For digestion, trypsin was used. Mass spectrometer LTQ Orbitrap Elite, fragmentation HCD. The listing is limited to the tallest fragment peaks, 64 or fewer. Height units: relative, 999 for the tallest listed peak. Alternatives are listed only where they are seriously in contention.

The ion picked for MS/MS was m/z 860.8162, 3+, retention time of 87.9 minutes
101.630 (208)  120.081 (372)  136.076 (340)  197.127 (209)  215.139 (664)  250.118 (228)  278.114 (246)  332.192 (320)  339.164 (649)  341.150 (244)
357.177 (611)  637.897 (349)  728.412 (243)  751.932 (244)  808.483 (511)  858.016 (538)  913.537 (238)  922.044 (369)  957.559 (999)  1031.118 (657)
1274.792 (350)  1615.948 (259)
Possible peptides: {"EINYFAQVLNNPPRPLVAIVGGAK": "very likely"}
Elemental formula: C119H190N32O32
Monoisotopic mass: 2579.4224 Da
Share of listed intensity explained: 82%
Cleavages seen: 8 of 23
Peak assignments: y19(2+) (957.559), a2 (215.139), b3-H2O (339.164), b3 (357.177), y17(2+) (858.016), y16(2+) (808.483), F immonium (120.081), y18(2+) (922.044), y13 (1274.792), y13(2+) (637.897), Y immonium (136.076), y4 (332.192), y16 (1615.948), int. NY (278.114), y15(2+) (751.932), y18-NH3(2+) (913.537), int. NY-CO (250.118)